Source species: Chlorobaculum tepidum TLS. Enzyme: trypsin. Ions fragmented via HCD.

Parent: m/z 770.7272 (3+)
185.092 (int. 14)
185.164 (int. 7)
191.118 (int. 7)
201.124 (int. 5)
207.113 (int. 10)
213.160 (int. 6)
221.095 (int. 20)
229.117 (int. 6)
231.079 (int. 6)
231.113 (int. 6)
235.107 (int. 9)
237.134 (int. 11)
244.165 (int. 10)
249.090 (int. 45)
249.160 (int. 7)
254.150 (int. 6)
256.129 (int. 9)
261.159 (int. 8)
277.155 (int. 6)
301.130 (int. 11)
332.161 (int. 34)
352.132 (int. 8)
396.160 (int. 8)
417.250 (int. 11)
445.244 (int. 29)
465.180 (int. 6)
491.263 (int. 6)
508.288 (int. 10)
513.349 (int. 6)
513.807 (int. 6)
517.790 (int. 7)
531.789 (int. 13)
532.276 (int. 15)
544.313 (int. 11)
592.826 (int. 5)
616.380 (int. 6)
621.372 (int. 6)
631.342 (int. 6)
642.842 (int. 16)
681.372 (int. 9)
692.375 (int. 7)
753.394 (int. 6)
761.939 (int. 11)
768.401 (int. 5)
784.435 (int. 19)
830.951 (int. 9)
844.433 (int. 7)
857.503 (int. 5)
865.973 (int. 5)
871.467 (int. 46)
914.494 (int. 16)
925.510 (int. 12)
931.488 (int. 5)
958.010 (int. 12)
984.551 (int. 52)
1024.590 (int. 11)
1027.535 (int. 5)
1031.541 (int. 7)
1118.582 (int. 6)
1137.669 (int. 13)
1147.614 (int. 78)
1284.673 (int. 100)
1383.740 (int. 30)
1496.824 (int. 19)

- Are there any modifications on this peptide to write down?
  Yes (oxidation on M1).

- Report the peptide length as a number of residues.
  Residue count: 19.

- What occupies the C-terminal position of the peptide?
  Arginine (R)

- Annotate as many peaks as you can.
  185.092,b2-CH4SO
185.164,int LV-CO
201.124,int LS
207.113,int FS-CO
213.160,int LV
221.095,a2
231.079,b2-H2O
235.107,int FS
237.134,int VH
249.090,b2
249.160,int YL-CO
256.129,int SPA
277.155,int YL
301.130,int HY
332.161,b3-CH4SO
396.160,b3
445.244,int PAYL
465.180,b4-H2O
491.263,y4-NH3
508.288,y4
544.313,int PAYLV
621.372,y5
642.842,y10^2+
681.372,int PAYLVH
692.375,y11^2+
784.435,y6
865.973,y14^2+
871.467,y7
914.494,y15^2+
958.010,y16^2+
984.551,y8
1031.541,y17^2+
1147.614,y9
1284.673,y10
1383.740,y11
1496.824,y12

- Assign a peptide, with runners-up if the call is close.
  M[Oxidation]TFSPAYLVHYLSYIYGLR - secure, 99%